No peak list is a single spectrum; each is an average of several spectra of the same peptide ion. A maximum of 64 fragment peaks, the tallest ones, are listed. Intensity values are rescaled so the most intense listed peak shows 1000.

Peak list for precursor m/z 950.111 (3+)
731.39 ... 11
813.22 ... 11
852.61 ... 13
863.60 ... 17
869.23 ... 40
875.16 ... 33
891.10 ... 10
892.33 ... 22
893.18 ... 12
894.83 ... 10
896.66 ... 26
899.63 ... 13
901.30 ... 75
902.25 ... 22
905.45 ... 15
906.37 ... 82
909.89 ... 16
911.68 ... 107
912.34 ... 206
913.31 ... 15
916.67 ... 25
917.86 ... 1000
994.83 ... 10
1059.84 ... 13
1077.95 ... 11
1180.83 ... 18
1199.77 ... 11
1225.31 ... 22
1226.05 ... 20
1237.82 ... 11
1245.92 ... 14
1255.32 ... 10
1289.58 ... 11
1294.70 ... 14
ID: RKS[Phospho]NEKENLNHEYLNHEQIMNK
Est. probability: 90%
Theoretical neutral mass: 2847.3123 Da
Matched intensity: 51%
Order not shown by the fragments: R1-K22
Assignments: precursor-H3PO4 3+ (917.86)

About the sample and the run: This sample is of Plasmodium falciparum origin. Precursor fragmentation: CID. The fragment scans are low resolution (about ±0.5 m/z).